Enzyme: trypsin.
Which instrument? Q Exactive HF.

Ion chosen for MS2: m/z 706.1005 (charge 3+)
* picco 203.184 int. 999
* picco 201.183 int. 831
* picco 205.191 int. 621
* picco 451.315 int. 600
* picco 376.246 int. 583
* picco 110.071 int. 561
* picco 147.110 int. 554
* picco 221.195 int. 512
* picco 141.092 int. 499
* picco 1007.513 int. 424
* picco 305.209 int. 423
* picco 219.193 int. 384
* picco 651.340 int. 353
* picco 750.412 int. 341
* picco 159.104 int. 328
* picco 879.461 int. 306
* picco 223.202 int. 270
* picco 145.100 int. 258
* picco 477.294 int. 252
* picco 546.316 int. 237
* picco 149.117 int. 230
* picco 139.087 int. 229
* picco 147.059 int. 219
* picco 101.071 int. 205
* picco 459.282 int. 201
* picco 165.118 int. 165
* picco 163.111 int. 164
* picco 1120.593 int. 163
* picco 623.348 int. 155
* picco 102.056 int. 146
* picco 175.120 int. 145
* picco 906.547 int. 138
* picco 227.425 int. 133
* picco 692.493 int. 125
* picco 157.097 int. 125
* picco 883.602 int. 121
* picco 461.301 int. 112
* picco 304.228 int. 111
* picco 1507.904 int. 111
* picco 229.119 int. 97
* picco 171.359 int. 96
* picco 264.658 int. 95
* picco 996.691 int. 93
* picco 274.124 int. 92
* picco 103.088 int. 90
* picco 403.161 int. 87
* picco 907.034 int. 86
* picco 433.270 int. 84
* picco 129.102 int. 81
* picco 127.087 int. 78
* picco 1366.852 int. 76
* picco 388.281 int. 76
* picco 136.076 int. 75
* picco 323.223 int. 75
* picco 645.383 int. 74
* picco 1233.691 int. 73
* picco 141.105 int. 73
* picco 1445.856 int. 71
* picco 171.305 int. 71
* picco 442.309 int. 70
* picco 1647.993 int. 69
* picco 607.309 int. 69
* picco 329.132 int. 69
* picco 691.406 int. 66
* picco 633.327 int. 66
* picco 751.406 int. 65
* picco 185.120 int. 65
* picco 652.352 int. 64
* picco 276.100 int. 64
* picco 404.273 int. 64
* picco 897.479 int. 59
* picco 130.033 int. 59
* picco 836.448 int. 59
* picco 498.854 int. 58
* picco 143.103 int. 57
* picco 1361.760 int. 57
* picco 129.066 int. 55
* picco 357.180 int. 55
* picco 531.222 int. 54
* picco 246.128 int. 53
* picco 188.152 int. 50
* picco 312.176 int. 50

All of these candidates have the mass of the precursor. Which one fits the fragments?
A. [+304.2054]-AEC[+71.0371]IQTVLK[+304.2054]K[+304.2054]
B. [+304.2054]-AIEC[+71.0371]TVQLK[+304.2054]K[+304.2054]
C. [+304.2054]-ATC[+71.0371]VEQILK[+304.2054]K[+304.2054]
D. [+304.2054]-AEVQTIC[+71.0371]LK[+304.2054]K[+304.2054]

C ([+304.2054]-ATC[+71.0371]VEQILK[+304.2054]K[+304.2054]). b and y ion matches: 8 for A, 8 for B, 13 for C and 8 for D.

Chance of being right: 0.90
Fragment matches: {"451.32": "y1", "376.25": "b1", "1007.51": "b6", "305.21": "cleaved tag", "651.34": "b3", "750.41": "b4", "879.46": "b5", "477.29": "b2", "101.07": "Q immonium", "459.28": "b2-H2O", "1120.59": "b7", "623.35": "a3", "102.06": "E immonium", "883.60": "y2", "996.69": "y3", "403.16": "int C[+71.0371]VE", "1233.69": "b8", "442.31": "y2²⁺", "1647.99": "b9-H2O", "633.33": "b3-H2O", "498.85": "y3²⁺", "531.22": "int C[+71.0371]VEQ"}